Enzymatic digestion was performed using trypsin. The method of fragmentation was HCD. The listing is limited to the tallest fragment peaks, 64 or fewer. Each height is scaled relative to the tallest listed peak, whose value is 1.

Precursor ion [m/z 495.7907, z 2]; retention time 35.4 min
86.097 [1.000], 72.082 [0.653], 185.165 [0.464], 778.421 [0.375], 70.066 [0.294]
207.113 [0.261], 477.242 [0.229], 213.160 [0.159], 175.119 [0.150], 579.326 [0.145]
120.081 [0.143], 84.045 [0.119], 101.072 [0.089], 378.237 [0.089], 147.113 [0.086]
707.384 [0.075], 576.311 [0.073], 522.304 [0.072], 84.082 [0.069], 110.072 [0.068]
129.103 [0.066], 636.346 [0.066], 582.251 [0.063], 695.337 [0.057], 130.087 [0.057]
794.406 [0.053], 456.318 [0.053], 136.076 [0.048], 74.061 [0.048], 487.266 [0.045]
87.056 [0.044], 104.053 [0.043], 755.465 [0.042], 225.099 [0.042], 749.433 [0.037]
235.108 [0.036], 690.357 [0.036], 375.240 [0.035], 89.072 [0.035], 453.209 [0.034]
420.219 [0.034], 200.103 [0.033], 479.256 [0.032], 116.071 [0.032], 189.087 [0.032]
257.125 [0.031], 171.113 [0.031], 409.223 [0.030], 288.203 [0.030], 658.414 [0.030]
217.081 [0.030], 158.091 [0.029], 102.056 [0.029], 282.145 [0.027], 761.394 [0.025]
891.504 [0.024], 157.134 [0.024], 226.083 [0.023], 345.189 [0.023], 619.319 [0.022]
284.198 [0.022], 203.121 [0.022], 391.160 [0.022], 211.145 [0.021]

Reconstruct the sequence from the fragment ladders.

The 2+ precursor ion, m/z 495.7907, has neutral mass 989.567 Da.

y series, C-terminal end first, starting from the mass of water plus a proton (19.018):
y1 175.119: +156.101 = R
y3 409.223: +234.104 = a mass that would fit A + Y, or F + S, or H + P
y4 522.304: +113.081 = L/I
y5 579.326: +57.022 = G
y6 707.384: +128.058 = Q
y7 778.421: +71.037 = A
y8 891.504: +113.083 = L/I
Mass difference, last y ion to MH+: 99.07 = V

b series, reading in from the N-terminus, initial value a proton (1.007):
b2 213.160: +212.153 = a mass that would fit L/I + V
b3 284.198: +71.038 = A

Combined: VLAQGL{234.104}R. These steps give only the mass of each gap. L stands for leucine or isoleucine, which have the same mass.

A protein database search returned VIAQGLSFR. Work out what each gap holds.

Gap 234.104 -> SF (234.100)
Calculated mass 989.566 Da; observed 989.567 Da.

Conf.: very strong, 99%
Interpreted peaks: y1 (175.119), y3 (409.223), y4 (522.304), y5 (579.326), y6 (707.384), y7 (778.421), y8 (891.504), b2 (213.160), b3 (284.198), y1-NH3 (158.091), y6-NH3 (690.357), y6-H2O 2+ (345.189), y7-NH3 (761.394), a2 (185.165), internal-GL (171.113), internal-AQ (200.103), internal-SF-CO (207.113), internal-SF (235.108), internal-AQG (257.125), imm(V) (72.082), imm(Q-NH3) (84.045), imm(L/I) (86.097), imm(Q) (101.072), imm(F) (120.081)
Likely also present: TDVHEIVLVGGSTR [z=3] - b2 (217.081), y4 (420.219), b4 (453.209), y5 (477.242), y6 (576.311), b5 (582.251), b6 (695.337), b7 (794.406)